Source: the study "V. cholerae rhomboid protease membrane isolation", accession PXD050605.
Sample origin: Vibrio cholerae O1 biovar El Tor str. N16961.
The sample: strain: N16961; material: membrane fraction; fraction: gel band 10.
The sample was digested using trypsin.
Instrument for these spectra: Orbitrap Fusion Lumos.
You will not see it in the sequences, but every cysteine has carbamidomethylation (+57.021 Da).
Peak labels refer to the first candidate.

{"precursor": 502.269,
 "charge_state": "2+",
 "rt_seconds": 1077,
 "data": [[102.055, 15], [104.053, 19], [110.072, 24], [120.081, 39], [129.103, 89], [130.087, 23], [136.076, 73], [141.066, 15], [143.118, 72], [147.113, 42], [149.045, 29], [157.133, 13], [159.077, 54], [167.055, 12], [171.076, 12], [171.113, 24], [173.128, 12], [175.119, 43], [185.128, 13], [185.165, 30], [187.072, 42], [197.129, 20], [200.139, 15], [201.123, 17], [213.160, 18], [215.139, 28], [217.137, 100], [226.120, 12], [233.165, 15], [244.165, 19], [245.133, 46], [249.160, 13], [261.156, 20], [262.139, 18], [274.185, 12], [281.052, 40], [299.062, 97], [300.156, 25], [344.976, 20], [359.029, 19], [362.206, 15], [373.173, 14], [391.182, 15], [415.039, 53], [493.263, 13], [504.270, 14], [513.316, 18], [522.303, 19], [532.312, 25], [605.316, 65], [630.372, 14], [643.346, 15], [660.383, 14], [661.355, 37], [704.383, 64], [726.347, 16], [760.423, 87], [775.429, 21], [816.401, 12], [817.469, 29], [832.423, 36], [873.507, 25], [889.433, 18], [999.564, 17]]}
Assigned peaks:
147.113,y1 +K
262.139,y2 +D
391.182,y3 +E
504.270,y4 +I
605.316,y5 +T
704.383,y6 +V
817.469,y7 +L
187.072,b2 +DA
300.156,b3 +L
129.103,y1-H2O
130.087,y1-NH3
373.173,y3-H2O
159.077,a2
493.263,precursor-H2O(2+)
102.055,immonium E
Shortlist:
* DALVTIEDK	99%
Modified residues: none; Formula: C43H74N10O17; Calculated mass: 1002.5233 Da; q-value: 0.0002; Protein match: Citrate lyase acyl carrier protein (citD, Q9KTU1); Protein's organism: Vibrio cholerae; Observed mass: 1002.523 Da